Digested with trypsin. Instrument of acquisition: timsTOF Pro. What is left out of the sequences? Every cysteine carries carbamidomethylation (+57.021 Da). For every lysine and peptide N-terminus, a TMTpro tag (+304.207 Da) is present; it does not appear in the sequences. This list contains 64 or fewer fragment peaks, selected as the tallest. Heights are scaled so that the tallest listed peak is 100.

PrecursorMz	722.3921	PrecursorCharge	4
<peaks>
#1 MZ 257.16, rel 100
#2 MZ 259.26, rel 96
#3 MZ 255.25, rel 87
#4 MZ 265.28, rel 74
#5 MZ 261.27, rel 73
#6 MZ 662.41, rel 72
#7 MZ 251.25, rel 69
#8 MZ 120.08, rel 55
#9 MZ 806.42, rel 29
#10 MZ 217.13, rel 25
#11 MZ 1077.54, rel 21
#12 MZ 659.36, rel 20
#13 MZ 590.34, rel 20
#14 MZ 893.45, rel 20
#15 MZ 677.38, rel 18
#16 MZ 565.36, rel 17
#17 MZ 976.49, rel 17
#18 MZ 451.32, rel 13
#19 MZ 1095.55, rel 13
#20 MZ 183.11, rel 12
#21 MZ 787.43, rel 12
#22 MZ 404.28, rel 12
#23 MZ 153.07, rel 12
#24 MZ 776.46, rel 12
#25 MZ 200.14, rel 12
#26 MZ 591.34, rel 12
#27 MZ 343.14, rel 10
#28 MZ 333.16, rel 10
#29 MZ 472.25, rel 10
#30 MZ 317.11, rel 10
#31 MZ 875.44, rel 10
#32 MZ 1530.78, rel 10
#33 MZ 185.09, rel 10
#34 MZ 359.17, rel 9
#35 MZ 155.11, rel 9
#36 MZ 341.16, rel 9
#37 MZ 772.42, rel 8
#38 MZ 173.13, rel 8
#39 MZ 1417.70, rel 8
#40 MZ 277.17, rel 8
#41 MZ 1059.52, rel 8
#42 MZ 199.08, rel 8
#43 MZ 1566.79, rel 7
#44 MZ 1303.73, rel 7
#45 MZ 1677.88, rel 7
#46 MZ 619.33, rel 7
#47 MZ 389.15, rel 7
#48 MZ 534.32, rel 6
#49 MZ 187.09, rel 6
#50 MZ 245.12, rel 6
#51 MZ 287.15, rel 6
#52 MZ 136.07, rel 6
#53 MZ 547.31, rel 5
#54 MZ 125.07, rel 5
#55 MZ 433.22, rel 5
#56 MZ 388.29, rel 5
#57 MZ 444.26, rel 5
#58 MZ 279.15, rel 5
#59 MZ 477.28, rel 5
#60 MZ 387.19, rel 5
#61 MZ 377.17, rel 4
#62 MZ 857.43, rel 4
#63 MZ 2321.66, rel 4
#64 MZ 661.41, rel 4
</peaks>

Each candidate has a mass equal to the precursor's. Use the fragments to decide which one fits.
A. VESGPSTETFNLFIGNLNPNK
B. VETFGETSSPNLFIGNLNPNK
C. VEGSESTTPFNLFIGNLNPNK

C fits best.

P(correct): 99%
Peak assignments:
| m/z | ion |
|---|---|
| 120.08 | imm F |
| 359.17 | PFN internal |
| 404.28 | b1 |
| 451.32 | y1 |
| 472.25 | PFNL internal |
| 565.36 | y2 |
| 590.34 | b3 |
| 619.33 | PFNLF internal |
| 659.36 | b4-H2O |
| 662.41 | y3 |
| 677.38 | b4 |
| 776.46 | y4 |
| 806.42 | b5 |
| 875.44 | b6-H2O |
| 893.45 | b6 |
| 976.49 | b7-H2O |
| 1077.54 | b8-H2O |
| 1095.55 | b8 |
| 1303.73 | y9-NH3 |
| 1566.79 | b12 |